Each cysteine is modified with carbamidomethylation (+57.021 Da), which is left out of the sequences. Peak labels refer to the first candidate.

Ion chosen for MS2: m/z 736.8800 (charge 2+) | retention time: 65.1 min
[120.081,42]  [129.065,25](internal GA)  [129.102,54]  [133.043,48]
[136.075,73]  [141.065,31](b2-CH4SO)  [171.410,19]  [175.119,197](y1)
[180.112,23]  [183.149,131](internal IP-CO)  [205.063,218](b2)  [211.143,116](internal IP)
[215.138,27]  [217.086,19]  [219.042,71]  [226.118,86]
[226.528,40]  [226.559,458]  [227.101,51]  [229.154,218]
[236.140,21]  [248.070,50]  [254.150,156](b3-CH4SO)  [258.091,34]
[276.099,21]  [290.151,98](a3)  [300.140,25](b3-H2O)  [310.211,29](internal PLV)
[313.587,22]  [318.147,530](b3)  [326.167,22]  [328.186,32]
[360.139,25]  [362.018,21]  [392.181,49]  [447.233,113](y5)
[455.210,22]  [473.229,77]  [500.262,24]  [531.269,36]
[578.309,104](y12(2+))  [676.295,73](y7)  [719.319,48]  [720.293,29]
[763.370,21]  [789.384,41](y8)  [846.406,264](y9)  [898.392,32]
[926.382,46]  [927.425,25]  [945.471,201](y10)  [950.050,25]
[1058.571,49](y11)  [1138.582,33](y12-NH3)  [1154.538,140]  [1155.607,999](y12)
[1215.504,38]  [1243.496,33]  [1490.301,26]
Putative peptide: M[+15.9949]GIPLVGINDSGGAR, probability 0.99
Matched intensity: 62%
Backbone bonds with an ion: 9 of 14
Taxon: Fervidobacterium changbaicum
Precursor neutral mass: 1471.745 Da
Order taken from the database: M1-G2, N9-D10, S11-A14

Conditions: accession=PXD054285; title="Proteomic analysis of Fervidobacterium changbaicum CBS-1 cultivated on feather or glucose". The sample under study is from Fervidobacterium changbaicum. Experimental condition: strain: CBS-1; genome: CP026721. enzyme=trypsin. Spectra were acquired on Orbitrap Exploris 480.